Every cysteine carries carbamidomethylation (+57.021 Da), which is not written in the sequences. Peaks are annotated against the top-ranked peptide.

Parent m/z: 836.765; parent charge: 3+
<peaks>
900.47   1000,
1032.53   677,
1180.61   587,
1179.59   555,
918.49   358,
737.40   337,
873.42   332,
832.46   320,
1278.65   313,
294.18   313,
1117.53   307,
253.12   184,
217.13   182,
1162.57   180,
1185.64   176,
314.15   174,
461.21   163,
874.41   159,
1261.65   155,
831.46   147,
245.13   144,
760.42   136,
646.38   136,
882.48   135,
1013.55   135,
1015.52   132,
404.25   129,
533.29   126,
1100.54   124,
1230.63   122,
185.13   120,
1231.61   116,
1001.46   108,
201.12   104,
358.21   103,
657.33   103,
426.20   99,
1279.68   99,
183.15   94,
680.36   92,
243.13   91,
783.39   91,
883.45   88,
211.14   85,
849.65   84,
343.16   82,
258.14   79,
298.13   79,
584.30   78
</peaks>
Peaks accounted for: y4 = 404.25; y5 = 533.29; y6 = 646.38; y7 = 760.42; y8 = 831.46; y9 = 918.49; y10 = 1032.53; y11 = 1179.59; y12 = 1278.65; b4 = 461.21; b9 = 873.42; b11 = 1117.53; b12 = 1230.63; y5-H2O++ = 258.14; y9-H2O = 900.47; y10-NH3 = 1015.52; y11-NH3 = 1162.57; y12-NH3 = 1261.65; y23-NH3++ = 1180.61; b3-H2O = 314.15; int. SL = 201.12; int. PF-CO = 217.13; int. LE = 243.13; int. PF = 245.13; int. PFI = 358.21
Best candidate: MSLELGGNAPFIVFNSANIESAVK (high, 99%)
Monoisotopic mass: 2507.2730 Da
Intensity explained: 66%
Cleavages seen: 12 of 23
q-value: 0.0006
Protein match: Succinate-semialdehyde dehydrogenase (NEMVEDRAFT_v1g162370, A7RT61)
Location: 255-278
Order taken from the database: M1-E4, L5-A9, P10-F11, S21-K24

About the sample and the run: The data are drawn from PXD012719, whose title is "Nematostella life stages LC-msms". The origin of the sample is Nematostella vectensis. Proteins were cut into peptides with trypsin. Measurements were performed with Q Exactive as the instrument. Fragment peaks have been charge-reduced to 1+ wherever their charge could be determined.